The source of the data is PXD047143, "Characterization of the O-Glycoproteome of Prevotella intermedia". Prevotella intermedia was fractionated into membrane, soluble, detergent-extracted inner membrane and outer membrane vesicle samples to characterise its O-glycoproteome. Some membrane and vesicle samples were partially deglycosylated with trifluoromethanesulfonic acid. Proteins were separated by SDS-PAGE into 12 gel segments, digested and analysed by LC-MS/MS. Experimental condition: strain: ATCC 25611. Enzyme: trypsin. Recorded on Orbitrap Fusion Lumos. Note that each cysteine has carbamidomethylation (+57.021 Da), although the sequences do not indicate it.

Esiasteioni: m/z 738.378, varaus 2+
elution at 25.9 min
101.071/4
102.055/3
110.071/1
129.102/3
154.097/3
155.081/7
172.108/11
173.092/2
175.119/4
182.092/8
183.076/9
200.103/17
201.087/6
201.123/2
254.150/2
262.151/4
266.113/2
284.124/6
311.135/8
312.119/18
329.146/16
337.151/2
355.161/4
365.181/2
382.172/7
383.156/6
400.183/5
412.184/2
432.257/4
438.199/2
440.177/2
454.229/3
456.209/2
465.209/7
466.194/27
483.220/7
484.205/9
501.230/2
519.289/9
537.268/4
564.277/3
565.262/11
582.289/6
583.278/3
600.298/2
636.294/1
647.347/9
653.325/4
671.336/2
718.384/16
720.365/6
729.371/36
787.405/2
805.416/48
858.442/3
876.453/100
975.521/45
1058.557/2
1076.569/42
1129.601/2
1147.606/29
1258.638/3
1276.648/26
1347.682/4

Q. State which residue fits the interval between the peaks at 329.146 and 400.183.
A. The match is alanine (A): gap 71.037, residue mass 71.037.

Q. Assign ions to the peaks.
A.
  175.119 y1
  262.151 y2
  432.257 y4
  519.289 y5
  647.347 y6
  718.384 y7
  805.416 y8
  876.453 y9
  975.521 y10
  1076.569 y11
  1147.606 y12
  1276.648 y13
  1347.682 y14
  200.103 b2
  329.146 b3
  400.183 b4
  501.230 b5
  600.298 b6
  671.336 b7
  787.405 y8-18
  858.442 y9-18
  1058.557 y11-18
  1129.601 y12-18
  1258.638 y13-18
  182.092 b2-18
  183.076 b2-17
  311.135 b3-18
  312.119 b3-17
  382.172 b4-18
  383.156 b4-17
  483.220 b5-18
  484.205 b5-17
  582.289 b6-18
  583.278 b6-17
  653.325 b7-18
  101.071 a1
  172.108 a2
  729.371 precursor-18^2
  155.081 internal AT-18
  173.092 internal AT
  201.087 internal AE
  201.123 internal TV
  102.055 imm(E)

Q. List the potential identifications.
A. QAEATVASAQSGISR, probability 99%

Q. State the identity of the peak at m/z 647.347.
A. Ion: y6. m/z: 647.347. Corresponds to the last 6 residues (QSGISR), charge 1+.

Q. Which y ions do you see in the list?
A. y1, y2, y4, y5, y6, y7, y8, y9, y10, y11, y12, y13 and y14.